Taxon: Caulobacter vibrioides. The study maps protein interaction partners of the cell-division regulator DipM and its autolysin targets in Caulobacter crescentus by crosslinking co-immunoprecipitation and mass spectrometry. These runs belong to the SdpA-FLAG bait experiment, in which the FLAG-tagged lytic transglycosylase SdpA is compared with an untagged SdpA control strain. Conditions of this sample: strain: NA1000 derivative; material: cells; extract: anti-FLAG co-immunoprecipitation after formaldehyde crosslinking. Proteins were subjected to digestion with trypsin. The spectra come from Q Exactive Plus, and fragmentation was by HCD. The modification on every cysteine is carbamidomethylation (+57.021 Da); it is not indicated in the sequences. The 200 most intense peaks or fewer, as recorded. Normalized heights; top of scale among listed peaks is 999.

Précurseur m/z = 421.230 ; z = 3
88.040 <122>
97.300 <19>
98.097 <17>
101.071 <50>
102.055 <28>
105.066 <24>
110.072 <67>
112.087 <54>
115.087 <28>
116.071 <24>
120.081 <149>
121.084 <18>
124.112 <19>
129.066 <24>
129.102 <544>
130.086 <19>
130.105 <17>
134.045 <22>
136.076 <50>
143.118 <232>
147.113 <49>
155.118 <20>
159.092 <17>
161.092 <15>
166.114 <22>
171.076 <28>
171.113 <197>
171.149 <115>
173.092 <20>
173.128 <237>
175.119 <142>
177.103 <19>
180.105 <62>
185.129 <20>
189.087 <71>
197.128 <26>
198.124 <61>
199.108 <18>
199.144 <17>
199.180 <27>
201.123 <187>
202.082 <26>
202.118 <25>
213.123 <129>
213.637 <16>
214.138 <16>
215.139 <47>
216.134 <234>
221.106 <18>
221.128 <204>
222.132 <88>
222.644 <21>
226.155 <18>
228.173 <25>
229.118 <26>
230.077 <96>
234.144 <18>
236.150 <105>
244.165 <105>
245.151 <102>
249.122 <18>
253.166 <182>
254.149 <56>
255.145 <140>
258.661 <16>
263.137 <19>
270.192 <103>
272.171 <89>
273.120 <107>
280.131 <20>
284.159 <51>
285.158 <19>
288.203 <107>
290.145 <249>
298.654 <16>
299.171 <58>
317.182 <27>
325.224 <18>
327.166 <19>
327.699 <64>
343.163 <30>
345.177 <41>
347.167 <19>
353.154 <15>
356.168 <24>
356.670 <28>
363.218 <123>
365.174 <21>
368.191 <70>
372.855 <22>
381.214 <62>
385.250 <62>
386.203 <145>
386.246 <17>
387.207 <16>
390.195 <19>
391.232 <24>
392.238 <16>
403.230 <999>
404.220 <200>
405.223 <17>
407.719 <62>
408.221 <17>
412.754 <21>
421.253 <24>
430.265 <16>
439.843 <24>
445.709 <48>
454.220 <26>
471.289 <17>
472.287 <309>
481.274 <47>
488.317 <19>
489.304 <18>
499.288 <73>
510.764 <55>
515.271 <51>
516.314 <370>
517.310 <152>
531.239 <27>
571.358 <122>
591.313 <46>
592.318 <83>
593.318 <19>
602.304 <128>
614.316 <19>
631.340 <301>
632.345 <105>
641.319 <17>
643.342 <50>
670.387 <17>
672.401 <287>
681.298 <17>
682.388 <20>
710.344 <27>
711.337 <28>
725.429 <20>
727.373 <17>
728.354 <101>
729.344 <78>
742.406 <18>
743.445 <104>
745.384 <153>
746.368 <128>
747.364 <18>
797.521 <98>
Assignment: SKTSINDLLRD - 99%
Calculated monoisotopic mass: 1260.6674 Da | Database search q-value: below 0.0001 | Species: Caulobacter vibrioides | Residues whose order the peaks leave open: S1-K2, S4-I5
Annotated peaks: 403.230: y3, 516.314: y4, 631.340: b6, 290.145: y2, 216.134: b2, 745.384: y6, 386.203: b4-H2O, 746.368: b7, 88.040: imm D, 273.120: y2-NH3, 632.345: b6 13C, 728.354: b7-H2O, 729.344: b7-NH3, 499.288: b5-H2O, 198.124: b2-H2O, 299.171: b3-H2O, 112.087: imm R-NH3, 343.163: int. IND, 317.182: b3, 202.118: y3(2+), 134.045: y1, 365.174: b7-NH3(2+), 614.316: b6-NH3, 199.108: b2-NH3, 727.373: y6-H2O, 430.265: int. KTSI, 258.661: y4(2+), 387.207: b4-H2O 13C